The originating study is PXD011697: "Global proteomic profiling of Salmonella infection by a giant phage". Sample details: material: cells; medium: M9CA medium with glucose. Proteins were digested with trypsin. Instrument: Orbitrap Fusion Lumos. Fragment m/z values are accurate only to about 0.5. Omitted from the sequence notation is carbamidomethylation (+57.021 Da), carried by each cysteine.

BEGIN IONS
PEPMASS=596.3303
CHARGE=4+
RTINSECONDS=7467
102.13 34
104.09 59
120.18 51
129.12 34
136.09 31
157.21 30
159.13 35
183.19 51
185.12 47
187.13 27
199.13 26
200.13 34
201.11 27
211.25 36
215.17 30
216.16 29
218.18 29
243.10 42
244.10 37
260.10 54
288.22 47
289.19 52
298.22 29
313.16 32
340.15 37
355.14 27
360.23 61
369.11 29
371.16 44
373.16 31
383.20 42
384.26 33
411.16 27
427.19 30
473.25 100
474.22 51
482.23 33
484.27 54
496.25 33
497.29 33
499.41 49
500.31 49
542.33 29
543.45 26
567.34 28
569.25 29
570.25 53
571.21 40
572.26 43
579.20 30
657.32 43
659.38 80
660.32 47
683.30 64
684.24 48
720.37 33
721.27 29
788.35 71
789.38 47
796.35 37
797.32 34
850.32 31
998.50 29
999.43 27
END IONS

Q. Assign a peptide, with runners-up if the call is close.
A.
- IAQADALLMQLESPLESVLAAAK [0.99]

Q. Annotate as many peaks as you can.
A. 104.09 (immonium M), 129.12 (y1-H2O), 157.21 (b3++ or a2), 185.12 (b2), 200.13 (y2-H2O), 218.18 (y2), 289.19 (y3), 313.16 (b3), 360.23 (y4), 473.25 (y5), 542.33 (a6), 570.25 (b6), 572.26 (y6), 659.38 (y7), 683.30 (b7), 788.35 (y8), 796.35 (b8), 850.32 (y16++), 998.50 (y10)

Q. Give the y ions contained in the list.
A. y2, y3, y4, y5, y6, y7, y8, y10 and y16.

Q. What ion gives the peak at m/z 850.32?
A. That's y16++ at m/z 850.32, in other words the last 16 residues (LMQLESPLESVLAAAK), charge 2+.

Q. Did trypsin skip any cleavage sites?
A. None were missed.